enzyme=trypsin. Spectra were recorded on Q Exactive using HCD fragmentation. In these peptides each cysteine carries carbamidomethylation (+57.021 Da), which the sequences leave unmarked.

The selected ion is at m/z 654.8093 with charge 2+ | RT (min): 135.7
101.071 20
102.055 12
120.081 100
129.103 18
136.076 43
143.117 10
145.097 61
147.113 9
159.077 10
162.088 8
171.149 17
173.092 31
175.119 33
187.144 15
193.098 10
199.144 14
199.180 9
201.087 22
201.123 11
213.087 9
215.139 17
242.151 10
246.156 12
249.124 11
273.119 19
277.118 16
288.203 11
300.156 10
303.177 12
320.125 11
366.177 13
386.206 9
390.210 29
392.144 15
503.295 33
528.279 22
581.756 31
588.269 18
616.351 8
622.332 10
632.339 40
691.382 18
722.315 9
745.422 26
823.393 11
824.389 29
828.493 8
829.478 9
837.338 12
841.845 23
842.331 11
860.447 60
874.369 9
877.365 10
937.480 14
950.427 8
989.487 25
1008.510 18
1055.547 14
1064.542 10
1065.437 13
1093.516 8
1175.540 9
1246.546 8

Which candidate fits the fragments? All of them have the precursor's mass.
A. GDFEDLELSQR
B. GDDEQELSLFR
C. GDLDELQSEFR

Answer: A
b and y ions matched: 9 for A, 1 for B and 2 for C.

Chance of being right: 99%
Matched peaks:
m/z 101.07: immonium Q
m/z 102.06: immonium E
m/z 120.08: immonium F
m/z 175.12: y1
m/z 303.18: y2
m/z 320.13: b3
m/z 390.21: y3
m/z 392.14: internal DFE
m/z 503.30: y4
m/z 632.34: y5
m/z 745.42: y6
m/z 860.45: y7
m/z 989.49: y8